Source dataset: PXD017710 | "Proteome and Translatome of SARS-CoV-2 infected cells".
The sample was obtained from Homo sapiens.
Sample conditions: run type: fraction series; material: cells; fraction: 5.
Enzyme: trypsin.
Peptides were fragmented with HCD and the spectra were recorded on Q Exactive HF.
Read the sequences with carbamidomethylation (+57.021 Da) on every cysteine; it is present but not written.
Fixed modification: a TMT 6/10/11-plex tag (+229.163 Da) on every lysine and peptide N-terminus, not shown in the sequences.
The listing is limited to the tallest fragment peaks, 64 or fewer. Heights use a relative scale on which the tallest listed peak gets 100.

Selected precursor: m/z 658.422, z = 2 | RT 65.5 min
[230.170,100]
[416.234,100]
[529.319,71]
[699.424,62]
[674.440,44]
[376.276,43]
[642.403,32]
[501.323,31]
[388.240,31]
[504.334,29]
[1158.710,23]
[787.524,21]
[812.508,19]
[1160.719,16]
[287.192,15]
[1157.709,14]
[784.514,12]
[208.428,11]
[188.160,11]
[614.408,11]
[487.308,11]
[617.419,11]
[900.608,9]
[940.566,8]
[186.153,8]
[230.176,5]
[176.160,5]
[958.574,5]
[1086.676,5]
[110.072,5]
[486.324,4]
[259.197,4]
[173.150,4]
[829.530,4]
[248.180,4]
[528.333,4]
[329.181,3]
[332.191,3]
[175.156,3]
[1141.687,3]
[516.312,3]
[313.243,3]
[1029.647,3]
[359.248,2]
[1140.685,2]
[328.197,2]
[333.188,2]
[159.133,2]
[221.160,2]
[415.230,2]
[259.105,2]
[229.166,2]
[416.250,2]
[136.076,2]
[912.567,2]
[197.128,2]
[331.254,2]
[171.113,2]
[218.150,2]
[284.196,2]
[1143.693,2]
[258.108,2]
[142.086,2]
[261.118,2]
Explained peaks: y1 +K at 376.276 | y2 +Q at 504.334 | y3 +I at 617.419 | y4 +G at 674.440 | y5 +I at 787.524 | y6 +I at 900.608 | y7 +E at 1029.647 | b1 +G at 287.192 | b2 +E at 416.234 | b3 +I at 529.319 | b4 +I at 642.403 | b5 +G at 699.424 | b6 +I at 812.508 | b7 +Q at 940.566 | y1-NH3 at 359.248 | y2-H2O at 486.324 | y2-NH3 at 487.308 | a1 at 259.197 | a2 at 388.240 | a3 at 501.323 | a4 at 614.408 | a6 at 784.514 | a7 at 912.567 | int IG at 171.113 | int IIG at 284.196 | cleaved tag at 230.170
Rank 1: GEIIGIQK
Confidence: almost certain, 99%
Chemical formula: C54[13C]8H108N12[15N]2O16 | Matched intensity: 79% | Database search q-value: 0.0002 | Source protein: Transmembrane protein 45B (TMEM45B, Q96B21) | Taxon: Homo sapiens | Measured neutral mass: 1314.829 Da | Stretches of unproven order: none